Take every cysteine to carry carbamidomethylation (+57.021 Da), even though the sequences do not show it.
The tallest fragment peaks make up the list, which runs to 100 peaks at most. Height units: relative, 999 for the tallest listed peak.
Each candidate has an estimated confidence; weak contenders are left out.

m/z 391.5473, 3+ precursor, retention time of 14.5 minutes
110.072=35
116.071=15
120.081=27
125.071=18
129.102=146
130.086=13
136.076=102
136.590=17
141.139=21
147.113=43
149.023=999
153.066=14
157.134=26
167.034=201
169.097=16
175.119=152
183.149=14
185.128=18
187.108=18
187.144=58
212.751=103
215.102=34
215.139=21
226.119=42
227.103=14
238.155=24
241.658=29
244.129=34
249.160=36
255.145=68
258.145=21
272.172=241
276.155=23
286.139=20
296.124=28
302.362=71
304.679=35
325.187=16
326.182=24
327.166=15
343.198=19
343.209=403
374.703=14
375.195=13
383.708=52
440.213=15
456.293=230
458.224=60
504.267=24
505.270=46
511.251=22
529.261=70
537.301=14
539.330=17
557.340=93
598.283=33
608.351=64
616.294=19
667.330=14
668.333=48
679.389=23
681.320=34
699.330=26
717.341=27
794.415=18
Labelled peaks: {"136.590": "y2++", "175.119": "y1", "226.119": "b2-H2O", "227.103": "b2-NH3", "244.129": "b2", "255.145": "y2-NH3", "272.172": "y2", "286.139": "internal VDA", "325.187": "b3-H2O", "326.182": "y3-NH3", "343.198": "b3", "343.209": "y3", "440.213": "b4-H2O", "456.293": "y4", "458.224": "b4", "511.251": "b5-H2O", "529.261": "b5", "539.330": "y5-H2O", "557.340": "y5", "598.283": "b6-H2O", "616.294": "b6", "699.330": "b7-H2O", "717.341": "b7"}
Sequence: DKVDASTLAPR
Conf.: confident
Modifications: none
Formula: C49H85N15O18
Calculated mass: 1171.6197 Da
Error: +0.3 ppm
Intensity explained: 39%
Bonds covered: 9 of 10
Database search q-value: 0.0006
Measured neutral mass: 1171.620 Da
Residues the ladder does not order: D1-K2

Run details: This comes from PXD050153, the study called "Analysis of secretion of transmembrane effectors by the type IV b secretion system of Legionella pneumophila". The biological material was derived from Legionella pneumophila. The digesting enzyme was trypsin. The mass spectrometer used was Q Exactive, with HCD as the fragmentation method.